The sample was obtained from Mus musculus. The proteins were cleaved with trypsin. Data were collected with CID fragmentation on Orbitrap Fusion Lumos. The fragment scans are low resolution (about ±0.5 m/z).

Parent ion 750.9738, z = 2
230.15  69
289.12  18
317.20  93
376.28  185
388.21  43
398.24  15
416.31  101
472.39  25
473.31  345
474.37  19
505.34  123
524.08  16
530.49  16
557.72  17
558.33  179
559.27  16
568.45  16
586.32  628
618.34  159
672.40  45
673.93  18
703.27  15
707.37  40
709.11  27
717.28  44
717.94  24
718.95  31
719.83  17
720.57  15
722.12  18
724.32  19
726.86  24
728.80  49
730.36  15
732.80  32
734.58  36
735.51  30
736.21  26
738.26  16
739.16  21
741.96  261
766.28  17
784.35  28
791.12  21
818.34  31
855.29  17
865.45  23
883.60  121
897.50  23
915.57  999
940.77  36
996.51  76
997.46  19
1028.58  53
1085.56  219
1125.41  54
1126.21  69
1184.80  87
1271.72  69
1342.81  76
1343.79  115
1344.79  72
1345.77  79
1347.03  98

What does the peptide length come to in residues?
The peptide has 10 residues.

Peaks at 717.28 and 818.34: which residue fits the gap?
Here the gap is 101.06, a match for threonine (T) with its residue mass of 101.05.

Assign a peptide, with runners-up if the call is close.
(tmt)-SVGLPTVLEK(tmt)
Probability: 0.99
Could also be: -

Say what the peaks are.
y1 (376.28), y2 (505.34), y3 (618.34), y4 (717.28), y5 (818.34), y6 (915.57), y7 (1028.58), y8 (1085.56), y9 (1184.80), b1 (317.20), b2 (416.31), b3 (473.31), b4 (586.32), b6 (784.35), b7 (883.60), b8 (996.51), y6-H2O (897.50), b7-H2O (865.45), a2 (388.21), a4 (558.33), parent-H2O++ (741.96), b3 isotope (474.37), b8 isotope (997.46)

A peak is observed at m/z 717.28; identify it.
Identity of m/z 717.28: y4 - the last 4 residues (VLEK), charge 1+.

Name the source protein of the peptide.
Peroxisomal bifunctional enzyme (Ehhadh, Q9DBM2), residues 664 to 673.

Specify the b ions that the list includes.
b1, b2, b3, b4, b6, b7 and b8.

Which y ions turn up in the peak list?
y1, y2, y3, y4, y5, y6, y7, y8 and y9.